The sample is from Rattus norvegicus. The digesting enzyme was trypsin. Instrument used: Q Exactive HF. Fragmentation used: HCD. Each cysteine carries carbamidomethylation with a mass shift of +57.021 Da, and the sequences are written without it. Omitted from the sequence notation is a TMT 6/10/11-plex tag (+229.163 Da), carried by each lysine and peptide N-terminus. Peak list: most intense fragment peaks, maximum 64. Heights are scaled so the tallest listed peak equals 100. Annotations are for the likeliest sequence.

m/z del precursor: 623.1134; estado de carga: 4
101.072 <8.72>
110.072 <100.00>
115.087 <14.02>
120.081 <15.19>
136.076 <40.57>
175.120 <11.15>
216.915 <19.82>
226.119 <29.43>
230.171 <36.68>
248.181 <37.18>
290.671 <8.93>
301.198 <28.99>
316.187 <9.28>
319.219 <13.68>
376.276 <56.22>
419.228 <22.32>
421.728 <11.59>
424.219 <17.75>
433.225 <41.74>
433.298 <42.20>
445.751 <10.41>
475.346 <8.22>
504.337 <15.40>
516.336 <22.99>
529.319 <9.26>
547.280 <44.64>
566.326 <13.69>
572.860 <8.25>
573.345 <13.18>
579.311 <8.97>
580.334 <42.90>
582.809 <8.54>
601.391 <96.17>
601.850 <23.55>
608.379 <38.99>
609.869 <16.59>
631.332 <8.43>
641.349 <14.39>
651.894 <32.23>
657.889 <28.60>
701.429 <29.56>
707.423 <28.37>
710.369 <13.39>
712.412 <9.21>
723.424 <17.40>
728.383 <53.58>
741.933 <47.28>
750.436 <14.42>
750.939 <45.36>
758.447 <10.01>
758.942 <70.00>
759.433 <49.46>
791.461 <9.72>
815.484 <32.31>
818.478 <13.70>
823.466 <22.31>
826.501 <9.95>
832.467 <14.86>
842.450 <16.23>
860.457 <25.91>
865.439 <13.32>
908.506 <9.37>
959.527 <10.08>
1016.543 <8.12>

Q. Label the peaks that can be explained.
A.
ion	m/z
y(1)	376.276
y(2)	504.337
y(3)	601.391
y(3)^2	301.198
y(5)	826.501
b(7)^2	657.889
b(8)^2	707.423
b(9)^2	750.939
b(10)^2	832.467
b(9)-H2O^2	741.933
b(10)-H2O^2	823.466
Q immonium	101.072
Y immonium	136.076
cleaved tag	230.171

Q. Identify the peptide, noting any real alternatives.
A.
#1 EEVKQELVSYPQPQK (99%)

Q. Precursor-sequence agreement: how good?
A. Expected m/z 623.1109; deviation +4.0 ppm.